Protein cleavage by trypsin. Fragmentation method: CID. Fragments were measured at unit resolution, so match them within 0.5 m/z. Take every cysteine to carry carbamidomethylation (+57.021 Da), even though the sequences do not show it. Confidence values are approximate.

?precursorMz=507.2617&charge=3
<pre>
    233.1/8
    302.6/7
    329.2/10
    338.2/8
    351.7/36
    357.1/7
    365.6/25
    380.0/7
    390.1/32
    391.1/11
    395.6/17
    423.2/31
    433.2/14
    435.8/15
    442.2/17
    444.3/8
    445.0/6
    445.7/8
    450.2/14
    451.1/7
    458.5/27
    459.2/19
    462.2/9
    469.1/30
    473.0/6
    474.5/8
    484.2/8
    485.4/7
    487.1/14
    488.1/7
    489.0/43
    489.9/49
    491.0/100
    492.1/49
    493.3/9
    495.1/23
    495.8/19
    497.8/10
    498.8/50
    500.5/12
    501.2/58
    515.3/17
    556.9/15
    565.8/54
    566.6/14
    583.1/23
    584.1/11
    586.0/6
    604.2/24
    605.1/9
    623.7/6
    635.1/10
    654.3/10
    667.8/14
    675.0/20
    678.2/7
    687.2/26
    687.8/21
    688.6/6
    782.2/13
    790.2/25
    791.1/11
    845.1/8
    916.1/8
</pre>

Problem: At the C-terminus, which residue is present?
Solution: The residue is lysine (K).

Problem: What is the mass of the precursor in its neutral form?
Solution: 1518.763 Da, from (m/z − 1.00728) × 3.

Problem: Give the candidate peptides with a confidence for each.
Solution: {"IHFNAFDALTGWK": "very strong, 99%"}

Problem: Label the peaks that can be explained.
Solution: 491.0 = y4+, 501.2 = precursor-H2O+++, 565.8 = b10++, 390.1 = y3+, 423.2 = b7++, 469.1 = y8++, 458.5 = b8++, 687.2 = b12++, 365.6 = b6++, 790.2 = y7+, 604.2 = y5+, 583.1 = b5+, 395.6 = y7++, 515.3 = b9++, 391.1 = y3+ M+1, 791.1 = y7+ M+1, 584.1 = b5+ M+1, 635.1 = y11++, 605.1 = y5+ M+1, 338.2 = y6++, 845.1 = b7+, 678.2 = b12-H2O++, 380.0 = b3-H2O+, 302.6 = y5++

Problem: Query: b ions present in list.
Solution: b5, b6, b7, b8, b9, b10 and b12.

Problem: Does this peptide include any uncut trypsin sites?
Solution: Zero.

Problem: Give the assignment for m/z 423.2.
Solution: The peak at m/z 423.2 is the ion b7++, which here means the first 7 residues (IHFNAFD), charge 2+.